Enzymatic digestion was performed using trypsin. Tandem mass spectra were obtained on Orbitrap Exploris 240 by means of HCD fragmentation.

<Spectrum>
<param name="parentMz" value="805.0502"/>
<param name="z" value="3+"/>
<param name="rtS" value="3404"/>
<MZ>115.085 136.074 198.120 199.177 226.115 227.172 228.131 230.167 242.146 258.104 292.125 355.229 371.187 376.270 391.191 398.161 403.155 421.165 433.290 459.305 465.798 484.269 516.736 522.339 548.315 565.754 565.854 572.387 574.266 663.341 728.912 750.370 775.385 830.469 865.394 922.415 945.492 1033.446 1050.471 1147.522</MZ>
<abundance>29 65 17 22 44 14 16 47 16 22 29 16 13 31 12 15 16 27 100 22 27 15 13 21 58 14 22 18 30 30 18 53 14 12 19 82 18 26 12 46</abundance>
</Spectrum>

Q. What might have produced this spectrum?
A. {"ILQEYQVQYTPQGDSDDGK(tmt)": "very high"}

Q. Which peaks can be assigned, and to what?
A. 136.074 imm(Y), 198.120 internal PQ-CO, 199.177 a2, 226.115 internal PQ, 227.172 b2, 228.131 internal QV, 230.167 tag ion, 242.146 internal LQ, 258.104 internal QE, 292.125 internal YQ, 355.229 b3, 371.187 internal LQE, 376.270 y1, 391.191 internal YQV, 398.161 internal PQGD, 403.155 internal QEY-H2O, 421.165 internal QEY, 433.290 y2, 484.269 b4, 516.736 y8-H2O++, 548.315 y3, 565.754 y9-NH3++, 574.266 y9++, 663.341 y4, 750.370 y5, 775.385 b6, 865.394 y6, 922.415 y7, 1033.446 y8-NH3, 1050.471 y8, 1147.522 y9

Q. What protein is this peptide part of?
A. Glutaminase kidney isoform, mitochondrial (Gls, D3Z7P3), residues 643 to 661.

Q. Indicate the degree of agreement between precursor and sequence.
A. The m/z calculates to 805.0622, so the error is -14.9 ppm.